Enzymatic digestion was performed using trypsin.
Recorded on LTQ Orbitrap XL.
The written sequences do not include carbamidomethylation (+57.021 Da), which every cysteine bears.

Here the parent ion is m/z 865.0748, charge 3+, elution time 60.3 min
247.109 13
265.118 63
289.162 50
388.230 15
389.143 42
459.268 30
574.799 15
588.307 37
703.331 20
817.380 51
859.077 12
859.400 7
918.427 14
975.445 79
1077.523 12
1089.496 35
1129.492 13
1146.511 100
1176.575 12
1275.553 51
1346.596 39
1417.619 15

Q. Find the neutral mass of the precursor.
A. That works out to 2592.203 Da: (m/z − 1.00728) × 3.

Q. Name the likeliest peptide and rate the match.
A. EYNAKDKEVVAAEGNGTNDEAVNR
Certainty: 0.99

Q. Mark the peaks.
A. 265.118 a2 | 289.162 y2 | 388.230 y3 | 389.143 b3-H2O | 459.268 y4 | 588.307 y5 | 703.331 y6 | 817.380 y7 | 859.077 p-H2O+++ | 859.400 p-NH3+++ | 918.427 y8 | 975.445 y9 | 1077.523 b9 | 1089.496 y10 | 1129.492 y11-NH3 | 1146.511 y11 | 1176.575 b10 | 1275.553 y12 | 1346.596 y13 | 1417.619 y14

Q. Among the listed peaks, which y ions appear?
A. y2, y3, y4, y5, y6, y7, y8, y9, y10, y11, y12, y13 and y14.

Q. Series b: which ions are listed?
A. b9 and b10.

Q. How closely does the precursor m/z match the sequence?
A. -1.0 ppm, based on a calculated m/z of 865.0757.

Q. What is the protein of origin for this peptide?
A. DUF465 domain-containing protein (PP_4593, Q88E73), residues 34 to 57.